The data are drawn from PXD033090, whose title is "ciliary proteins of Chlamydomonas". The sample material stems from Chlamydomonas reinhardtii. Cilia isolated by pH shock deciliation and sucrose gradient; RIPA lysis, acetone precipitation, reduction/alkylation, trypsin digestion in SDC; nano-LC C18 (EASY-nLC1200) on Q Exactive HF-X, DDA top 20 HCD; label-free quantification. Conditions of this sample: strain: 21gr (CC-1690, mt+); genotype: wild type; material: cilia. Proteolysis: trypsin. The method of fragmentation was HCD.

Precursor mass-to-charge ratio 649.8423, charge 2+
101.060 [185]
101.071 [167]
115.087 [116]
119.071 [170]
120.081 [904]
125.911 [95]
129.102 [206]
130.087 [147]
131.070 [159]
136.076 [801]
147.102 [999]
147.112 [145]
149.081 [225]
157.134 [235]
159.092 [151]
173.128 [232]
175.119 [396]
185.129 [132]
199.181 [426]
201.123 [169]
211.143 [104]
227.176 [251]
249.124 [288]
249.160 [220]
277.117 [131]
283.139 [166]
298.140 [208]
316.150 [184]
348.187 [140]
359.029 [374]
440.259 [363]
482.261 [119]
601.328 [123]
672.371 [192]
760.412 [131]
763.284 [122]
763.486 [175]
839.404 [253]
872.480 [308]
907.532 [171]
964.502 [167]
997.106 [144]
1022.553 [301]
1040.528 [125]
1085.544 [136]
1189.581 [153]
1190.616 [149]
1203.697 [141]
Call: FEDGSLPLPPAR
Certainty: good, 90%
Modified residues: none | Mass error: +2.6 ppm | Cleavages seen: 5 of 11 | Order not shown by the fragments: F1-E2, G4-S5, L6-L8, P9-A11
Annotated peaks:
- Imm-F, 120.081
- y(1), 175.119
- y(4), 440.259
- y(10), 1022.553
- a(2), 249.124
- y(7), 763.486
- y(9), 907.532
- b(2), 277.117